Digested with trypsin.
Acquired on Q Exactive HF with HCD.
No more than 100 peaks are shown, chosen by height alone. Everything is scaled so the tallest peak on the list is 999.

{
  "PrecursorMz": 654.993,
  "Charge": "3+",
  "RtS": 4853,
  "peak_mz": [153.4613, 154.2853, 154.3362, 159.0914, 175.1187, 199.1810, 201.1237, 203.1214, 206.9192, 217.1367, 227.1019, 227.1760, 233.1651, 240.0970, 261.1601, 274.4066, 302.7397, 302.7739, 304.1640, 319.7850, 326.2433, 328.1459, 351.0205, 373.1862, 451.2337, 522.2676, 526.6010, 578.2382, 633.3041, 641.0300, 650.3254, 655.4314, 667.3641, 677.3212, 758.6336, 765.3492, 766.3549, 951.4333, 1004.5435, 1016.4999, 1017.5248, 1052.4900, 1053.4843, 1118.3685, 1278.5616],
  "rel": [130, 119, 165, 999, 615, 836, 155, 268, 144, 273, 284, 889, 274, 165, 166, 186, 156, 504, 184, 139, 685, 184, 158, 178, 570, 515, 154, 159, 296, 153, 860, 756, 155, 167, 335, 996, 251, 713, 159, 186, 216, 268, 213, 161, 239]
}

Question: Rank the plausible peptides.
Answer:
  LLVMIDPETWDQAFER | 99%

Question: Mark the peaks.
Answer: 175.12 = y1, 304.16 = y2, 451.23 = y3, 522.27 = y4, 650.33 = y5, 765.35 = y6, 951.43 = y7, 1052.49 = y8, 1278.56 = y10, 227.18 = b2, 326.24 = b3, 633.30 = y5-NH3, 199.18 = a2, 227.10 = int. PE, 159.09 = immonium W, 766.35 = y6 isotope, 1053.48 = y8 isotope

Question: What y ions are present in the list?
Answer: y1, y2, y3, y4, y5, y6, y7, y8 and y10.

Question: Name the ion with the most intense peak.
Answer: You are looking at immonium W at m/z 159.0914, which corresponds to the immonium ion of tryptophan.

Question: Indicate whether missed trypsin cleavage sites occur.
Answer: None were missed.

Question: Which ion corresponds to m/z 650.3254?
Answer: Identity of m/z 650.3254: y5 - the last 5 residues (QAFER), charge 1+.